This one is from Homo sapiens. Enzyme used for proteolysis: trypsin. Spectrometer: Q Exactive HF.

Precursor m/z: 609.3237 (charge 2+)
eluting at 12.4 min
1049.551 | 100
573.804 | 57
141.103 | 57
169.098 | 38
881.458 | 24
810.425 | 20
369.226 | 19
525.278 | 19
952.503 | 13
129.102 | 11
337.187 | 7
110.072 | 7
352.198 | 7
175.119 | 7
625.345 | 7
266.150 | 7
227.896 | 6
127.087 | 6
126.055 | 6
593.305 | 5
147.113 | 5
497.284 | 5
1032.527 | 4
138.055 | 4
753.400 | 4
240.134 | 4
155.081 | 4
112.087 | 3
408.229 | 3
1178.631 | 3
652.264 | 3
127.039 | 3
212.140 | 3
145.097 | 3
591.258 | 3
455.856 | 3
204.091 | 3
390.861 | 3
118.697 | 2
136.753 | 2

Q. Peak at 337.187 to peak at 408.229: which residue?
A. The gap amounts to 71.042; the matching residue is alanine (A) at residue mass 71.037.

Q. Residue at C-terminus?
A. That is arginine (R).

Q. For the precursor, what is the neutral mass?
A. Multiplying (m/z − 1.00728) by 2 gives a neutral mass of 1216.633 Da.

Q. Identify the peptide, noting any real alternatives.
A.
1. APPAAGQQQPPR | 0.99

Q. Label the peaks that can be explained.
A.
* 112.087 = Imm-R-17
* 141.103 = a2
* 169.098 = b2
* 175.119 = y1
* 240.134 = internal PAA
* 266.150 = b3
* 337.187 = b4
* 352.198 = y3-17
* 369.226 = y3
* 408.229 = b5
* 497.284 = y4
* 525.278 = y10(2+)
* 573.804 = y11(2+)
* 593.305 = b7
* 625.345 = y5
* 753.400 = y6
* 810.425 = y7
* 881.458 = y8
* 952.503 = y9
* 1032.527 = y10-17
* 1049.551 = y10

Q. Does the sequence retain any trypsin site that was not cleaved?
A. None.

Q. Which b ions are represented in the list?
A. b2, b3, b4, b5 and b7.

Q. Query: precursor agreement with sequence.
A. The deviation from the calculated m/z of 609.3229 is +1.3 ppm.